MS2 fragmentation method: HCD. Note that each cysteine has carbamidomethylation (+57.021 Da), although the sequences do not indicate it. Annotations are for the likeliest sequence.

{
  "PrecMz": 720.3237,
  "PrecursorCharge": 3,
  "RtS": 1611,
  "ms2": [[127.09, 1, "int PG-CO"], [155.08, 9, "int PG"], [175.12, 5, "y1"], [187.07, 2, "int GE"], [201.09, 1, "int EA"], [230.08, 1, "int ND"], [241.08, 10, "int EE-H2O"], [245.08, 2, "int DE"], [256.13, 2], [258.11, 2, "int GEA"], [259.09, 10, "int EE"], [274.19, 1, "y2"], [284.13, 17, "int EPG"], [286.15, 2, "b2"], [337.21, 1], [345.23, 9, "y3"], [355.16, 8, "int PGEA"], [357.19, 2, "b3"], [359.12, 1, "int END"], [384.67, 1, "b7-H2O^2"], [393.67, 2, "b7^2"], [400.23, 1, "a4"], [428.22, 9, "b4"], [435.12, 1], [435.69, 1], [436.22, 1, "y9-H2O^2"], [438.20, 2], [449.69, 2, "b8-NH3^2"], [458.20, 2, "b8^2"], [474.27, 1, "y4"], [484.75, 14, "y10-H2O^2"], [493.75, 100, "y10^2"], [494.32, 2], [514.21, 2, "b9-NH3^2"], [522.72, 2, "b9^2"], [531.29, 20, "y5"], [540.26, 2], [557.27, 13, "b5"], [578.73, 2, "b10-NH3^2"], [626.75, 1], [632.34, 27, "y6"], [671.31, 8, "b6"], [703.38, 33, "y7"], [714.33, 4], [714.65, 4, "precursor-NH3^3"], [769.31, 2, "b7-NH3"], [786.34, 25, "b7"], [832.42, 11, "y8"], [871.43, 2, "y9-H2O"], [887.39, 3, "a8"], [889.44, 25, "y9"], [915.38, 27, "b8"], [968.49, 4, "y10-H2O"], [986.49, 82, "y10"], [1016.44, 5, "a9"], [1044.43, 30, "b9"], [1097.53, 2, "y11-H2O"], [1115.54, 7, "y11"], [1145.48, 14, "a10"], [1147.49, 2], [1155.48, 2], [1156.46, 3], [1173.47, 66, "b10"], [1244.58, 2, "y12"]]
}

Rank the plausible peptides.
REAAENDEEEPGEATGEAVR
Confidence: secure

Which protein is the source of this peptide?
Junctional sarcoplasmic reticulum protein 1 (JSRP1, Q96MG2), residues 205 to 224.